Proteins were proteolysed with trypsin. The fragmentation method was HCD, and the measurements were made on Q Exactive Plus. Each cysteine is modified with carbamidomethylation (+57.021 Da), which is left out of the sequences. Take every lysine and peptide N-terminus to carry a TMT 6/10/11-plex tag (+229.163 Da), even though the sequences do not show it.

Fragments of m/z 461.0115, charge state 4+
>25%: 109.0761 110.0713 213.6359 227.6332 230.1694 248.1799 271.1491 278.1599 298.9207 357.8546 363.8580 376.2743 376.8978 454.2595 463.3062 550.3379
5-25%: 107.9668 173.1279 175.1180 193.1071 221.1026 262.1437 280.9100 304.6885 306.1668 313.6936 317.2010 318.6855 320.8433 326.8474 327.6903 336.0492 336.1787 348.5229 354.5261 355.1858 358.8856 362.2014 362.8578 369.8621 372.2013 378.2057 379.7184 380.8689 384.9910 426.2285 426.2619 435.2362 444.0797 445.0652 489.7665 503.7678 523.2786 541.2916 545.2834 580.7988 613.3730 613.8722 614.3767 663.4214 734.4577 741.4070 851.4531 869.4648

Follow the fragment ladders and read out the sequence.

The precursor's neutral mass is 1840.017 Da, given m/z 461.0115 and charge 4+.

y ladder, read from the C-terminal end, beginning with water plus a proton (19.018):
y1 376.2743: +357.2565 = K(+229.16)
y2 463.3062: +87.0319 = S
y3 550.3379: +87.0317 = S
y4 663.4214: +113.0835 = L/I
y5 734.4577: +71.0363 = A
The last y ion falls 1106.57 short of MH+, which corresponds to a gap, not read here

b ions in order from the N-terminus, measured from a proton (1.007):
b1 317.2010: +316.1937 = S with the terminal +229.16
b2 454.2595: +137.0585 = H
b3 541.2916: +87.0321 = S
b5 741.4070: +200.1154 = a mass that would fit L/I + S, or T + V
b6 869.4648: +128.0578 = Q

Across the two ladders, b 869.4648 to the complement of y 734.4577: 238.11 = a mass that would fit H + T

Together the steps give SHS[200.1154 Da]Q[238.11 Da]ALSSK, with each open stretch written as its mass. Read L as L or I.

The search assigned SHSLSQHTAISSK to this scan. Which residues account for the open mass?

Gap 200.1154 -> LS (200.116)
Gap 238.11 -> HT (238.107)
Peptide mass: 1840.021 Da (calculated).

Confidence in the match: very high
Interpreted peaks:
376.2743,y1
463.3062,y2
550.3379,y3
663.4214,y4
734.4577,y5
317.2010,b1
454.2595,b2
227.6332,b2^2
541.2916,b3
271.1491,b3^2
327.6903,b4^2
741.4070,b5
869.4648,b6
435.2362,b6^2
503.7678,b7^2
336.1787,b7^3
369.8621,b8^3
523.2786,b3-H2O
262.1437,b3-H2O^2
318.6855,b4-H2O^2
362.2014,b5-H2O^2
851.4531,b6-H2O
426.2285,b6-H2O^2
545.2834,b8-H2O^2
580.7988,b9-H2O^2
426.2619,a2
110.0713,immonium H
230.1694,whole tag